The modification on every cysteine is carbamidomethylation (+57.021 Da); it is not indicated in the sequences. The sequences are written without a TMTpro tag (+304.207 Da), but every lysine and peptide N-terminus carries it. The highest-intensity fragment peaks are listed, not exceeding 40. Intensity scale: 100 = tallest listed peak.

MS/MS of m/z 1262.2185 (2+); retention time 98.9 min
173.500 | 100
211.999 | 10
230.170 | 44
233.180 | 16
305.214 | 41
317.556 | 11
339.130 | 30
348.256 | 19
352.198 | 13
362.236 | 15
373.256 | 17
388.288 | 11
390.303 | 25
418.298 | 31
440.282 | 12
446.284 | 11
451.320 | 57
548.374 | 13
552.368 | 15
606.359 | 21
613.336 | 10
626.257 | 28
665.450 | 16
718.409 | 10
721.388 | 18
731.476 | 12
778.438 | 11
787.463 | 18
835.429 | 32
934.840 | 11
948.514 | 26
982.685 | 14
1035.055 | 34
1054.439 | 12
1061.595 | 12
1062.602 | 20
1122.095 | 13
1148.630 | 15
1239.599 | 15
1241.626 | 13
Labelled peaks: {"451.320": "y1 +K", "552.368": "y2 +T", "665.450": "y3 +L", "362.236": "b1 +G", "606.359": "b3 +MI", "721.388": "b4 +D", "835.429": "b5 +N", "948.514": "b6 +L", "1061.595": "b7 +L", "1148.630": "b8 +S", "305.214": "tag ion"}
First choice: GMIDNLLSPNLIDSALTK (very strong, 99%)
Mods: only the fixed ones
Precursor mass error: -2.0 ppm
Explained intensity: 31%
Bond coverage: 10 of 17
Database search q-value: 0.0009
From protein: Glia-derived nexin (Serpine2, P07092)
Protein's organism: Rattus norvegicus
Observed mass: 2522.422 Da
Residues whose order the peaks leave open: M2-I3, P9-A15

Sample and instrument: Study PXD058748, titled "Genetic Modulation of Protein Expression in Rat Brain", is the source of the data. The sample material stems from Rattus norvegicus. Conditions of this sample: material: whole brain. Protease: trypsin. Fragment spectra were generated by HCD and measured on Orbitrap Fusion.